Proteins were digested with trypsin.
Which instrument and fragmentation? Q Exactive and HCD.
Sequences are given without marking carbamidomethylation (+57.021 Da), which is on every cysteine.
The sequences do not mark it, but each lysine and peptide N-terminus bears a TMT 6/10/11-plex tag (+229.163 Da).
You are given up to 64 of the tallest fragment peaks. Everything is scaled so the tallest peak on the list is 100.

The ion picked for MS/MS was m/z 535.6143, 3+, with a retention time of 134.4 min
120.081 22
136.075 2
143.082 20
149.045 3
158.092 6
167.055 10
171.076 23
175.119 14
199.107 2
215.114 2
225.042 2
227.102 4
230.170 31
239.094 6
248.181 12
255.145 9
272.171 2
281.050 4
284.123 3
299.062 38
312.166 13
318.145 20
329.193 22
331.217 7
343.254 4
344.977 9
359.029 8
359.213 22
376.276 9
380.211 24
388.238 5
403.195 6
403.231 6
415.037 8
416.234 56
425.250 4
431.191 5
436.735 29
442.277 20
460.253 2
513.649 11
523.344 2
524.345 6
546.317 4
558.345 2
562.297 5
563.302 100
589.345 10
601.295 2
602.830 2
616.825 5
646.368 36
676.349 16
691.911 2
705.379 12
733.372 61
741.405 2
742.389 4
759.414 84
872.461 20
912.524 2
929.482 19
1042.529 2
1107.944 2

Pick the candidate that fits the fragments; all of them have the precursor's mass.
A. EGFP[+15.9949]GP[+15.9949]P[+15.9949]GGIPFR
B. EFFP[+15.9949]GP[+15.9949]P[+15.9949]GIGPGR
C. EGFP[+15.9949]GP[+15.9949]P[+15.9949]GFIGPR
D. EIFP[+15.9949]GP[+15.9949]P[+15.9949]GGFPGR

(C)

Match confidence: 90%
Interpreted peaks: b3 (563.302) | y7 (759.414) | b5 (733.372) | b2 (416.234) | y6 (646.368) | tag ion (230.170) | y8++ (436.735) | y7++ (380.211) | P[+15.9949]G internal (171.076) | y3 (329.193) | imm F (120.081) | b1 (359.213) | GFP[+15.9949] internal (318.145) | P[+15.9949]G-CO internal (143.082) | y4 (442.277) | y8 (872.461) | y9 (929.482) | b4 (676.349) | y1 (175.119) | y3-NH3 (312.166) | a5 (705.379) | y5 (589.345) | y2-NH3 (255.145) | a1 (331.217) | y1-NH3 (158.092) | a2 (388.238) | FP[+15.9949]GP[+15.9949] internal (431.191) | y4-NH3 (425.250) | P[+15.9949]P[+15.9949] internal (227.102) | y7-NH3 (742.389) | P[+15.9949]GP[+15.9949] internal (284.123) | y10 (1042.529) | P[+15.9949]P[+15.9949]GFIG internal (601.295) | y2 (272.171) | P[+15.9949]P[+15.9949]-CO internal (199.107)